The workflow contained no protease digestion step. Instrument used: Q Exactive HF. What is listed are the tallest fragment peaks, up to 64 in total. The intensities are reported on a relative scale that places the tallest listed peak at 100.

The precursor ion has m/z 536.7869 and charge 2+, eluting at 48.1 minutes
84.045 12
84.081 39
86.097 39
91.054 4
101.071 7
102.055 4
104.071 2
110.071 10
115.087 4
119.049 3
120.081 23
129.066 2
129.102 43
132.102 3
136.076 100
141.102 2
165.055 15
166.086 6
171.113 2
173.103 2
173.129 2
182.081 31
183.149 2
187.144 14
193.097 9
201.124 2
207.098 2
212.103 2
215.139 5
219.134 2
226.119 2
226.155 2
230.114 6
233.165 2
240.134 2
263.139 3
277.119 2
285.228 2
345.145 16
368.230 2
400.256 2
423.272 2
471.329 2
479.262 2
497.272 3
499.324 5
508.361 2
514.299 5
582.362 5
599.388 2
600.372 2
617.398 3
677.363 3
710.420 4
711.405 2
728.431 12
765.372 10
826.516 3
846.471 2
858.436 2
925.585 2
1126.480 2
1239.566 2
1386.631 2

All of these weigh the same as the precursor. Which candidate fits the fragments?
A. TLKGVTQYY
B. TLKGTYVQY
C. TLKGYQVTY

Result: A, TLKGVTQYY. Matched b and y fragment ions: 8 for A, 4 for B and 4 for C.

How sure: confident, 99%
Peaks accounted for:
- 182.081: y1
- 345.145: y2
- 858.436: y7
- 215.139: b2
- 400.256: b4
- 499.324: b5
- 600.372: b6
- 728.431: b7
- 582.362: b6-H2O
- 710.420: b7-H2O
- 711.405: b7-NH3
- 187.144: a2
- 471.329: a5
- 173.129: VT-CO internal
- 201.124: VT internal
- 212.103: TQ-H2O internal
- 230.114: TQ internal
- 84.045: Imm-Q-NH3
- 84.081: Imm-K-NH3
- 86.097: Imm-L/I
- 101.071: Imm-Q
- 136.076: Imm-Y